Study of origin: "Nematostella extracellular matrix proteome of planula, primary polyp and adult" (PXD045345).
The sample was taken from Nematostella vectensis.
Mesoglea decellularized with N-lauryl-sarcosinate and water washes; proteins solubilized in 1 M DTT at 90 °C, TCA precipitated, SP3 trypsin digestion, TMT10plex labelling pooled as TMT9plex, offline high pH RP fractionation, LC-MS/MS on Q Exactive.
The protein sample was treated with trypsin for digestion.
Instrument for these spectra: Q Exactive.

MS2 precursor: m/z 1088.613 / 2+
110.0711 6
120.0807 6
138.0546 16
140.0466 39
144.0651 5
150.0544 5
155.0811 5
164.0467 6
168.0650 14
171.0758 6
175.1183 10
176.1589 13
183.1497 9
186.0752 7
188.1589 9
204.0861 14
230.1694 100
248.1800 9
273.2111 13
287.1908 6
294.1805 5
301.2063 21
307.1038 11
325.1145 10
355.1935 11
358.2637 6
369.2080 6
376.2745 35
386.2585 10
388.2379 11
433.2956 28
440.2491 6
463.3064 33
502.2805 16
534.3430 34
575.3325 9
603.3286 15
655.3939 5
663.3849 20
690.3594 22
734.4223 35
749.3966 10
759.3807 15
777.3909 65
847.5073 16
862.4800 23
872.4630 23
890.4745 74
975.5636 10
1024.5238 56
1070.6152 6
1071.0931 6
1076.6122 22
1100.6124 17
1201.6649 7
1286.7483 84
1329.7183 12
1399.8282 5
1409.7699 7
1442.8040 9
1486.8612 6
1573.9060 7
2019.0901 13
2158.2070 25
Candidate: (tmt)-ASNTSSLPITQIAEASK(tmt), 0.99
Mods: a TMT 6/10/11-plex tag on the N-terminus and a TMT 6/10/11-plex tag on K17
Molecular formula: C88[13C]8H164N22[15N]2O32
Monoisotopic mass: 2175.2153 Da
Cleavages seen: 15 of 16
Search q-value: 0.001
Protein: Enoyl-CoA hydratase (NEMVEDRAFT_v1g195800, A7T5A3)
Species: Nematostella vectensis
Cleavage: one end was not made by the enzyme
Order not shown by the fragments: P8-I9
Assignments: cleaved tag 230.1694, y10 1286.7483, b7 890.4745, b6 777.3909, y1 376.2745, y5 734.4223, y3 534.3430, y2 463.3064, b7-H2O 872.4630, a7 862.4800, b5 690.3594, y8 1076.6122, b1 301.2063, y4 663.3849, b9 1100.6124, b3 502.2805, y6 847.5073, b4 603.3286, b6-H2O 759.3807, a1 273.2111, b11 1329.7183, b2 388.2379, a6 749.3966, y7 975.5636, b12 1442.8040, a4 575.3325, b10 1201.6649, y13 1573.9060, y12 1486.8612, y1-H2O 358.2637, PITQ internal 440.2491, y11 1399.8282